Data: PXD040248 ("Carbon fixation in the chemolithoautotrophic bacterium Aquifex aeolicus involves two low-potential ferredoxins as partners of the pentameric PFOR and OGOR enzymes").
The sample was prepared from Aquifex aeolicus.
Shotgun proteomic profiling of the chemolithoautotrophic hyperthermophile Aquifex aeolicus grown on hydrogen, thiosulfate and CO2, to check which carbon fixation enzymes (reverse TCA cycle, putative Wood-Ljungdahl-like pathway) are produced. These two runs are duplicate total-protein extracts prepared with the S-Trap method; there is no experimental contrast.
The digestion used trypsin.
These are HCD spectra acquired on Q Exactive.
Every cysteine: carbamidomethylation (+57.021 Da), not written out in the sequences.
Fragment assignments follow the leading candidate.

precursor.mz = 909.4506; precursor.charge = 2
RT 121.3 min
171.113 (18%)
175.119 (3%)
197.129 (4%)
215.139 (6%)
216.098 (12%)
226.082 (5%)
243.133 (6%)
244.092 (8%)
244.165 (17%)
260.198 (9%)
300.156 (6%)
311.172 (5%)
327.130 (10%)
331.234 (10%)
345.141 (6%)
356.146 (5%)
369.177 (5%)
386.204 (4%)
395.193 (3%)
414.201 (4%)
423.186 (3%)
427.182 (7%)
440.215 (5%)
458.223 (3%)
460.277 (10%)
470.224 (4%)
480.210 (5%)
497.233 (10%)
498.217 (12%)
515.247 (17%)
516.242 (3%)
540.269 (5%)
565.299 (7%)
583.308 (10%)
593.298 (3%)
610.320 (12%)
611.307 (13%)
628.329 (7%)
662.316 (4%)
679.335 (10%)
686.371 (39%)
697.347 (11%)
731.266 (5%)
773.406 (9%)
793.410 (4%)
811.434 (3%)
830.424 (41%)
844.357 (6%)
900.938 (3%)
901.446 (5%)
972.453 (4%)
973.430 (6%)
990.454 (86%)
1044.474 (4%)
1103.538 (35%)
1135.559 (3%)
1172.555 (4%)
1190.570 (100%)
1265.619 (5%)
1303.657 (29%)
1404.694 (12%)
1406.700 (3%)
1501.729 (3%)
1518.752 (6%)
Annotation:
m/z 260.198: y2+ +LK
m/z 331.234: y3+ +A
m/z 460.277: y4+ +E
m/z 686.371: y6+ +PE
m/z 773.406: y7+ +S
m/z 830.424: y8+ +G
m/z 990.454: y9+ +C
m/z 1103.538: y10+ +I
m/z 1190.570: y11+ +S
m/z 1303.657: y12+ +L
m/z 1404.694: y13+ +T
m/z 1518.752: y14+ +N
m/z 171.113: b2+ +GL
m/z 300.156: b3+ +E
m/z 414.201: b4+ +N
m/z 515.247: b5+ +T
m/z 628.329: b6+ +L
m/z 972.453: y9-H2O+
m/z 973.430: y9-NH3+
m/z 1172.555: y11-H2O+
m/z 1501.729: y14-NH3+
m/z 497.233: b5-H2O+
m/z 498.217: b5-NH3+
m/z 610.320: b6-H2O+
m/z 611.307: b6-NH3+
m/z 697.347: b7-H2O+
m/z 386.204: a4+
m/z 900.938: precursor-NH3++
m/z 197.129: int TL-H2O
m/z 215.139: int TL
m/z 216.098: int NT
m/z 226.082: int EN-H2O
m/z 243.133: int LE
m/z 244.092: int EN
m/z 327.130: int ENT-H2O
m/z 345.141: int ENT
m/z 356.146: int PEE
m/z 427.182: int PEEA
m/z 458.223: int LENT
m/z 540.269: int PEEAL
m/z 901.446: precursor-NH3++ M+1
Candidate: GLENTLSICGSPEEALK
Confidence: near certain
Chemical formula: C76H128N20O29S; Monoisotopic mass: 1816.8877 Da; Matched intensity: 83%; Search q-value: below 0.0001; Taxon: Aquifex aeolicus; Neutral mass: 1816.887 Da